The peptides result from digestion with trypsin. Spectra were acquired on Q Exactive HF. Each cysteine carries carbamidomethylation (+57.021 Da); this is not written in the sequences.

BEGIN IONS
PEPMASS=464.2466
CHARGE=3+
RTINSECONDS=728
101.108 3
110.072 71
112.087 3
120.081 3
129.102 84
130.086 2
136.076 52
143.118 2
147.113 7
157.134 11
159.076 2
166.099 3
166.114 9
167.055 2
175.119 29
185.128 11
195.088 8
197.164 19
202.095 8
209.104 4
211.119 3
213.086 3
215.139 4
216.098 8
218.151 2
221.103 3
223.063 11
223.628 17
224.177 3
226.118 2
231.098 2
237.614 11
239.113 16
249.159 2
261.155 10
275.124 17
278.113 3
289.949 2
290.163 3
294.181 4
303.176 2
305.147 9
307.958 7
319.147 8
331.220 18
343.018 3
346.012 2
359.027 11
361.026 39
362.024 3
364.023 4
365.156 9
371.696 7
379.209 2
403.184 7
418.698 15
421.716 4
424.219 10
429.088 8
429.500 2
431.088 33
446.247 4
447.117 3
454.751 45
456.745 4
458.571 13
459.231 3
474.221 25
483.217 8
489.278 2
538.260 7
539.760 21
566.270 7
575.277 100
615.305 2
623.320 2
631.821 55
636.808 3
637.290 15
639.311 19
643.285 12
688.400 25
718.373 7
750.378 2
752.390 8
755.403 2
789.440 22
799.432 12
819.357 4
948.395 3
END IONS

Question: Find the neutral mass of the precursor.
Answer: Mass (neutral) 1389.718 Da, computed as (m/z − 1.00728) × 3.

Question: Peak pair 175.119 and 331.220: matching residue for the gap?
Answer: The gap is 156.101, which matches arginine (R), residue mass 156.101.

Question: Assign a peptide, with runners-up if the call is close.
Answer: KIAIETSSDDRR - 99%

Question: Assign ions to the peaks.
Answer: 101.11: a1; 112.09: immonium R-NH3; 166.11: y2++; 175.12: y1; 223.63: y3++; 224.18: b2-H2O; 331.22: y2; 418.70: y7++; 446.25: y3; 458.57: prec-NH3+++; 483.22: y8++; 539.76: y9++; 566.27: y10-H2O++; 575.28: y10++; 631.82: y11++; 819.36: y7-NH3; 948.40: y8-NH3

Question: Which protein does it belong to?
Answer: Molecular chaperone Hsp18 (Small heat shock protein) (Hsp18, Q0RIJ5), residues 128 to 139.

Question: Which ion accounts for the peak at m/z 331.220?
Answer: The peak at m/z 331.220 comes from y2, that is, the last 2 residues (RR), charge 1+.